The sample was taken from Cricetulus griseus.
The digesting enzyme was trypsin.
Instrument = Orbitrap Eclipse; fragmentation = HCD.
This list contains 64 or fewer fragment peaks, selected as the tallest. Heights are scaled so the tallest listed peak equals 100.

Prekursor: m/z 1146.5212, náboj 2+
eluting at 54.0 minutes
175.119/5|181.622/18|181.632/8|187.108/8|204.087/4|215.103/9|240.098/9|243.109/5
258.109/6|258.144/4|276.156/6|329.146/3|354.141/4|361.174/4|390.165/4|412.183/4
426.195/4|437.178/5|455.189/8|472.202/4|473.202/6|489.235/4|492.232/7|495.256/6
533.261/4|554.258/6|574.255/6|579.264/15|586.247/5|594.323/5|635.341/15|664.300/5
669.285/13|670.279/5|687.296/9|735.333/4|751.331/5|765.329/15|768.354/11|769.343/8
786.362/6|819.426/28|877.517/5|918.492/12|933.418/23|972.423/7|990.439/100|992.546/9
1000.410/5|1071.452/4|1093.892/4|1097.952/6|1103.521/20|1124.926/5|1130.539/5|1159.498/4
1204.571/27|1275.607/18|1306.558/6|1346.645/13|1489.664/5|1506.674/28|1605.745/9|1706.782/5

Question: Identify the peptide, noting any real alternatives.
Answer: DVEQNTVC[+57.0215]AATIGPAGESSEEK [0.99]

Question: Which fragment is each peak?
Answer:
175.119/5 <?>|181.622/18 <?>|181.632/8 <?>|187.108/8 <a2>|204.087/4 <?>|215.103/9 <b2>|240.098/9 <int. EQ-H2O>|243.109/5 <int. QN>
258.109/6 <int. EQ>|258.144/4 <y2-H2O>|276.156/6 <y2>|329.146/3 <?>|354.141/4 <?>|361.174/4 <?>|390.165/4 <?>|412.183/4 <?>
426.195/4 <?>|437.178/5 <?>|455.189/8 <?>|472.202/4 <b4>|473.202/6 <int. EQNT>|489.235/4 <?>|492.232/7 <y4>|495.256/6 <?>
533.261/4 <?>|554.258/6 <?>|574.255/6 <?>|579.264/15 <y5>|586.247/5 <b5>|594.323/5 <?>|635.341/15 <?>|664.300/5 <?>
669.285/13 <b6-H2O>|670.279/5 <?>|687.296/9 <b6>|735.333/4 <?>|751.331/5 <?>|765.329/15 <y7>|768.354/11 <b7-H2O>|769.343/8 <b7-NH3>
786.362/6 <b7>|819.426/28 <?>|877.517/5 <?>|918.492/12 <?>|933.418/23 <y9>|972.423/7 <y10-H2O>|990.439/100 <y10>|992.546/9 <?>
1000.410/5 <b9-NH3>|1071.452/4 <b10-NH3>|1093.892/4 <?>|1097.952/6 <?>|1103.521/20 <y11>|1124.926/5 <?>|1130.539/5 <?>|1159.498/4 <?>
1204.571/27 <y12>|1275.607/18 <y13>|1306.558/6 <?>|1346.645/13 <y14>|1489.664/5 <?>|1506.674/28 <y15>|1605.745/9 <y16>|1706.782/5 <y17>

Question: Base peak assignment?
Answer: m/z 990.439 is labelled y10, which refers to the last 10 residues (GPAGESSEEK), charge 1+.

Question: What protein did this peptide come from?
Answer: Protein SON isoform X2 (Son, A0A9J7JPR0), residues 1569 to 1590 (shared; other genes: 2).